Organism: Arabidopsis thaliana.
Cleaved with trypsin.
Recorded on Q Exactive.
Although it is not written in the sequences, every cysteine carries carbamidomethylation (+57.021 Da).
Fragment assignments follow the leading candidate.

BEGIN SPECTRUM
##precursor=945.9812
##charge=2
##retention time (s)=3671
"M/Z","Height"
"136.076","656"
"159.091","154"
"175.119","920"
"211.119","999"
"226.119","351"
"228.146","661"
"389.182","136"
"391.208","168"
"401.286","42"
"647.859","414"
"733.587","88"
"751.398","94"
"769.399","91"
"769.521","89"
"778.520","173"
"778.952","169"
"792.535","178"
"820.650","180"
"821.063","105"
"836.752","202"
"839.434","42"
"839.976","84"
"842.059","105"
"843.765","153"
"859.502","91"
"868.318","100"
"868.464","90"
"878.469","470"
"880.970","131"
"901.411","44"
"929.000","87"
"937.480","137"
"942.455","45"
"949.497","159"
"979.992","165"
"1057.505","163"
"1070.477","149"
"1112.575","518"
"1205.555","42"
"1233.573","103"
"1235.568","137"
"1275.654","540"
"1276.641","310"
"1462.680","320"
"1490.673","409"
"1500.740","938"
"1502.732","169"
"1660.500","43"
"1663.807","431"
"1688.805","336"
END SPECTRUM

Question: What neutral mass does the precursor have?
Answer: 1889.948 Da. Working: subtract the proton mass 1.00728 from the m/z, then multiply by 2.

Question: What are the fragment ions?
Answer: 136.076 = imm Y | 175.119 = y1 | 211.119 = b2-NH3 | 226.119 = internal PQ | 228.146 = b2 | 389.182 = internal YPQ | 391.208 = b3 | 401.286 = y3 | 878.469 = y7 | 937.480 = prec-NH3++ | 942.455 = b7 | 949.497 = y8 | 1112.575 = y9 | 1233.573 = b10 | 1275.654 = y10 | 1462.680 = a12 | 1490.673 = b12 | 1500.740 = y12 | 1663.807 = y13

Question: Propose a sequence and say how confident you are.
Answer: ARYPQYYAGYQELLR (confident, 99%)